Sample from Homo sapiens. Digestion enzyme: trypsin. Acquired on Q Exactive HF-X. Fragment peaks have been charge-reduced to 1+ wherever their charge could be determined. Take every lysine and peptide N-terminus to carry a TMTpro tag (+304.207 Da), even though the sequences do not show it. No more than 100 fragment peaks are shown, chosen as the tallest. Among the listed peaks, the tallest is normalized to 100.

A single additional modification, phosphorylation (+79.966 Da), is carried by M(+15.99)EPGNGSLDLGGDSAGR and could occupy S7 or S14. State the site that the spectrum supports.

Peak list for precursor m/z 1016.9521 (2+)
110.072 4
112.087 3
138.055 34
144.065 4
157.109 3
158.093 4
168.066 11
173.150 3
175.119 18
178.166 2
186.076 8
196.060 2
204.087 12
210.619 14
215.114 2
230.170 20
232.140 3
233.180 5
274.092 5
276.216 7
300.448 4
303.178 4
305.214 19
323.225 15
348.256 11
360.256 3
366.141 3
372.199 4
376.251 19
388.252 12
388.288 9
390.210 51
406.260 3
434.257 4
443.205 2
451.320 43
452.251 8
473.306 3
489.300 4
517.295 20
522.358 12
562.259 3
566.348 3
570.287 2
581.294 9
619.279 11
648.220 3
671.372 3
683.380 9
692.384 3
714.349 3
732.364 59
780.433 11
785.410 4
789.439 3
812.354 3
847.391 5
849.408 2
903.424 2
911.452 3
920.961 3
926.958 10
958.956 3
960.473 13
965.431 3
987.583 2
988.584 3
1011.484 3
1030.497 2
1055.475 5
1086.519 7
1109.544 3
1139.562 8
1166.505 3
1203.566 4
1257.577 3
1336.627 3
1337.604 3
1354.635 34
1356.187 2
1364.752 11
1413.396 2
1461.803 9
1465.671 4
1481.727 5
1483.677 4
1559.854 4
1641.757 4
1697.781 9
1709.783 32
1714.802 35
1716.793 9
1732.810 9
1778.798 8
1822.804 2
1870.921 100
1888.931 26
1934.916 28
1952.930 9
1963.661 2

It sits on S7: M(+15.99)EPGNGS(+79.97)LDLGGDSAGR. S7 accounts for y4 at 390.210, y8 at 732.364 and y10 at 960.473, which S14 cannot do.

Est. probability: 99%
Fragment annotation: 732.364 = y8 | 390.210 = y4 | 1354.635 = y15-H3PO4 | 517.295 = b2-CH4SO | 305.214 = cleaved tag | 175.119 = y1 | 960.473 = y10 | 619.279 = y7 | 581.294 = b2 | 452.251 = b1 | 1086.519 = y12-H3PO4 | 847.391 = y9 | 1483.677 = y16-H3PO4 | 372.199 = y4-H2O | 785.410 = b5-CH4SO | 158.093 = y1-NH3 | 1203.566 = b9-H3PO4 | 303.178 = y3 | 232.140 = y2 | 1257.577 = y14-H3PO4 | 112.087 = imm. R-NH3 | 157.109 = y1-H2O | 562.259 = y6 | 671.372 = b4-CH4SO | 714.349 = y8-H2O | 215.114 = y2-NH3 | 849.408 = b5